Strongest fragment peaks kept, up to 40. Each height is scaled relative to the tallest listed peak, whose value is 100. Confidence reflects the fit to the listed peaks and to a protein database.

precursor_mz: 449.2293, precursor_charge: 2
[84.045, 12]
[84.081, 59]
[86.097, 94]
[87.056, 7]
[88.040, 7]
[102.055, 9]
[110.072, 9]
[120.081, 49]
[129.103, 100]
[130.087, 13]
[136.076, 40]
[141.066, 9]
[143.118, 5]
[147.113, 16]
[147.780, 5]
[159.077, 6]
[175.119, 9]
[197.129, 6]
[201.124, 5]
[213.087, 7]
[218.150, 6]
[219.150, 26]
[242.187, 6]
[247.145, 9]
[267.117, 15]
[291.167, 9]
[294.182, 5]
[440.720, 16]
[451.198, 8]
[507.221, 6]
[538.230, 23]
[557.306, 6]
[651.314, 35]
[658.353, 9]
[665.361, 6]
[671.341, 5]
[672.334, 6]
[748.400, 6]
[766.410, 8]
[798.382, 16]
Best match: VFLSC(cam)SGK, 99%
Mods: carbamidomethylation on C5
Elemental formula: C39H64N10O12S
Theoretical neutral mass: 896.4426 Da
Precursor mass error: +1.6 ppm
Bonds covered: 6 of 7
Order not fixed by the main ion series: S6-G7
Matched peaks:
[84.045, 12] none
[84.081, 59] imm K-NH3
[86.097, 94] imm L/I
[87.056, 7] none
[88.040, 7] none
[102.055, 9] none
[110.072, 9] none
[120.081, 49] imm F
[129.103, 100] y1-H2O
[130.087, 13] y1-NH3
[136.076, 40] none
[141.066, 9] none
[143.118, 5] none
[147.113, 16] y1
[147.780, 5] none
[159.077, 6] none
[175.119, 9] none
[197.129, 6] none
[201.124, 5] LS internal
[213.087, 7] none
[218.150, 6] none
[219.150, 26] a2
[242.187, 6] none
[247.145, 9] b2
[267.117, 15] none
[291.167, 9] y3
[294.182, 5] none
[440.720, 16] parent-NH3 2+
[451.198, 8] y4
[507.221, 6] none
[538.230, 23] y5
[557.306, 6] none
[651.314, 35] y6
[658.353, 9] none
[665.361, 6] none
[671.341, 5] none
[672.334, 6] none
[748.400, 6] none
[766.410, 8] none
[798.382, 16] y7

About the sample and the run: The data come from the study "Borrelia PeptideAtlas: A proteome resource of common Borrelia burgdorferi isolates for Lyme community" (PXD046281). The material is from Borreliella burgdorferi. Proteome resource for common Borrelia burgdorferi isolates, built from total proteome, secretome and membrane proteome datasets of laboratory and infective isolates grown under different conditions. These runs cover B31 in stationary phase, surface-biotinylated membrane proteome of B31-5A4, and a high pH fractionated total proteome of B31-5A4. Sample details: run type: fraction series; strain: B31-5A4; extract: total proteome, high pH reversed-phase fractionation; fraction: fraction 7.